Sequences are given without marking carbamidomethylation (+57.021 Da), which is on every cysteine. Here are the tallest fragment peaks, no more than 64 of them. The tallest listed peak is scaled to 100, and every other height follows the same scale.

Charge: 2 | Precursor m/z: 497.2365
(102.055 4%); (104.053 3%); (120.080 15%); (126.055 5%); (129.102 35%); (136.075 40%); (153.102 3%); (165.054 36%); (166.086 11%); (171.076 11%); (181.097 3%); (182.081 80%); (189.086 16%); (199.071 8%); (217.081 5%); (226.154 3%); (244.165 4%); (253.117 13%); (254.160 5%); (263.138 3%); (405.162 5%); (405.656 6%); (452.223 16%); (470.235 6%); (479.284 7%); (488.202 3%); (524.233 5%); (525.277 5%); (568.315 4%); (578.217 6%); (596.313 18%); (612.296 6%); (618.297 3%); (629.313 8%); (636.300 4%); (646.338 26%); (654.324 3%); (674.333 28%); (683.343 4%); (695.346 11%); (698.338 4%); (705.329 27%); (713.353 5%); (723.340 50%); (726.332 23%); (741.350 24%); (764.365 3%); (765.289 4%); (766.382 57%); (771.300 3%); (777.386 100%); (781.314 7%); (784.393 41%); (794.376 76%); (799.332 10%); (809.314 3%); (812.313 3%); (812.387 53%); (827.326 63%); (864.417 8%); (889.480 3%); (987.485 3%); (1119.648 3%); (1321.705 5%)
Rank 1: ESPRPSSAY - 99%
Molecular formula: C42H64N12O16
Calculated mass: 992.4563 Da
Explained intensity: 55%
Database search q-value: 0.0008
Order taken from the database: P3-R4, P5-S6
Annotation:
777.39  y7
182.08  y1
794.38  b8-H2O
812.39  b8
723.34  b7-H2O
784.39  a8
136.08  immonium Y
741.35  b7
596.31  internal-PRPSSA
452.22  b4-H2O
189.09  a2
253.12  y2
199.07  b2-H2O
864.42  y8
470.24  b4
713.35  a7
525.28  internal-PRPSS
217.08  b2
524.23  y5
254.16  internal-PR
102.06  a1
654.32  b6

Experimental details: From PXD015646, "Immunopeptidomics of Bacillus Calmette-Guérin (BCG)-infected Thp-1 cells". Conditions of this sample: organism: Homo sapiens infected with Mycobacterium bovis BCG; strain: THP-1; material: macrophage-like cells (PMA-differentiated); treatment: infection with BCG-GFP; extract: HLA class I-bound peptides (W6/32 immunoprecipitation); fraction: pooled odd HPLC fractions. The spectra come from peptides that were not subjected to protease digestion. Instrument of acquisition: Orbitrap Fusion Lumos.